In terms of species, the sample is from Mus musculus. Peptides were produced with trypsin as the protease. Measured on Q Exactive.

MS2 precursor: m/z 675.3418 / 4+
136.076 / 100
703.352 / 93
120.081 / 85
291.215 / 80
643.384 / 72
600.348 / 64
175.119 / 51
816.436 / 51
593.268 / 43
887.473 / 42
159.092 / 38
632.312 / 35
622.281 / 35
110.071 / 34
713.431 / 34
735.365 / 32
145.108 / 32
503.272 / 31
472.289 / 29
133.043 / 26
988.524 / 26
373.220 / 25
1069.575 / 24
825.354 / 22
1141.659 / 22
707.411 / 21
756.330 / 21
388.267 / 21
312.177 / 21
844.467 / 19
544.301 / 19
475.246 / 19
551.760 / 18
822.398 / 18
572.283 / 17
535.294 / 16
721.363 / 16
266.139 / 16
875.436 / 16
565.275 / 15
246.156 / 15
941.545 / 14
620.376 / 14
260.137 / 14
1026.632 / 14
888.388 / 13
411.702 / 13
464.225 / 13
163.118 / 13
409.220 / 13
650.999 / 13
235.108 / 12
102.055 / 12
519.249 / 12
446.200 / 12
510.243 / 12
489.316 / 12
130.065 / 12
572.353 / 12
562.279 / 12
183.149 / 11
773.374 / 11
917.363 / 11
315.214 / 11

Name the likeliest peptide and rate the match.
(itraq4)-IDVQLLDFSMC(cam)YPQHSSLEK(itraq4)
Confidence: 99%

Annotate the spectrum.
y1 (291.215), y4 (620.376), y5 (707.411), y6 (844.467), y8 (1069.575), y8++ (535.294), b2 (373.220), b3 (472.289), b4 (600.348), b5 (713.431), b7 (941.545), a4 (572.353), immonium E (102.055), immonium H (110.071), immonium F (120.081), immonium C(cam) (133.043), immonium Y (136.076), tag ion (145.108)